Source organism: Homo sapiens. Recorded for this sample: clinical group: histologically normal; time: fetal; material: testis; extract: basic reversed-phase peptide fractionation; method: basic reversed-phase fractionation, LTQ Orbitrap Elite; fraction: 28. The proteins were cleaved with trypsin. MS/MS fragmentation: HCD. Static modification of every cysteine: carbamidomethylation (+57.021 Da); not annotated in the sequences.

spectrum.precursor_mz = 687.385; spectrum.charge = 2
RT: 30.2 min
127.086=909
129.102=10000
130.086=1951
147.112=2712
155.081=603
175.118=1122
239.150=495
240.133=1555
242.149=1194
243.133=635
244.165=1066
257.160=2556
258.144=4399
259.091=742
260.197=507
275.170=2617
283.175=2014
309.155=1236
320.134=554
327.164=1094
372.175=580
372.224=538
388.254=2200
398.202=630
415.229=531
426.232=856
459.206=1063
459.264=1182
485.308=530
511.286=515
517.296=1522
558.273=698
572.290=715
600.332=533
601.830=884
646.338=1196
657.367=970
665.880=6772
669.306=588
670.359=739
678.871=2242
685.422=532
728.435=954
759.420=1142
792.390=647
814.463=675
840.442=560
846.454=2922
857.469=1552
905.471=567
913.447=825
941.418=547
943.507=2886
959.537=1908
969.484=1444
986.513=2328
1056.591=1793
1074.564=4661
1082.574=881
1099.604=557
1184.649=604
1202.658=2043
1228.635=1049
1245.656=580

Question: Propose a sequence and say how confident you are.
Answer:
1) (+43.01)-KKDLSLEEIQK: 0.99

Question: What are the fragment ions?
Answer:
129.102,y1-H2O
130.086,y1-NH3
147.112,y1
242.149,int(IQ)
243.133,int(LE)
257.160,y2-H2O
258.144,y2-NH3
259.091,int(EE)
275.170,y2
283.175,b2-NH3
372.175,int(LEE)
388.254,y3
398.202,b3-NH3
415.229,b3
459.206,int(SLEE)
511.286,b4-NH3
517.296,y4
601.830,y10++
646.338,y5
678.871,prec-NH3++
759.420,y6
840.442,b7-NH3
846.454,y7
857.469,b7
959.537,y8
969.484,b8-NH3
986.513,b8
1074.564,y9
1082.574,b9-NH3
1099.604,b9
1184.649,y10-H2O
1202.658,y10

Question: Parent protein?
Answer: Stathmin (STMN1, P16949), residues 42 to 52 (shared; other genes: 1).

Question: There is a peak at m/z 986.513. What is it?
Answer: At m/z 986.513 the ion is b8, which denotes the first 8 residues (KKDLSLEE), charge 1+.

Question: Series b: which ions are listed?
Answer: b3, b7, b8 and b9.